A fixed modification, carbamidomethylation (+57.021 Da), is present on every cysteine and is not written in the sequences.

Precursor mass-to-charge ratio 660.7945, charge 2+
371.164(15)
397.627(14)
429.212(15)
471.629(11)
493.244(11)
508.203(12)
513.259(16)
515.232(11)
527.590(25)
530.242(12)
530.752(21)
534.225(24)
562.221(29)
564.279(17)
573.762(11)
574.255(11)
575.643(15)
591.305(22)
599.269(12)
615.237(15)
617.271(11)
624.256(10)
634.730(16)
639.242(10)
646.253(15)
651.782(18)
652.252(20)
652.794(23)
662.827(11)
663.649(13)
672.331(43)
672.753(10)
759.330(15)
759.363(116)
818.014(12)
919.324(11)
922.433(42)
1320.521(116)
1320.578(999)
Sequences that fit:
#1 SSSHYSPEPSSR (prob. 99%)
Theoretical neutral mass: 1319.5742 Da
Error: +0.2 ppm
Share of listed intensity explained: 71%
Bonds covered: 6 of 11
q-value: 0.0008
From protein: Rhomboid family protein (Amuc_0787, B2UQ86)
Position in protein: 239-250
Neutral mass: 1319.574 Da
Termini: one end was not made by the enzyme
Matched peaks: 429.212 (y4-NH3); 530.242 (y9++); 562.221 (b5); 573.762 (y10++); 617.271 (y11++); 651.782 (parent-H2O++); 672.331 (y6); 759.363 (y7); 922.433 (y8); 1320.578 (parent)

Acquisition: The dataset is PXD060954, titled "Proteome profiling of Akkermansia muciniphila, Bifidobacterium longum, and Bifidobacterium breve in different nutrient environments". Sampled organism(s): Akkermansia muciniphila ATCC BAA-835. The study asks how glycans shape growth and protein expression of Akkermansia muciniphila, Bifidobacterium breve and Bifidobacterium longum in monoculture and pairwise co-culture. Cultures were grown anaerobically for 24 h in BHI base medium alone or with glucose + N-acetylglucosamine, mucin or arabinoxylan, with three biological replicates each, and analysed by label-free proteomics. Recorded for this sample: strain: ATCC BAA-835; treatment: monoculture; medium: BHI base medium; material: cell pellet; time: 24 h. Proteolysis was carried out with trypsin. Spectrometer: timsTOF Pro.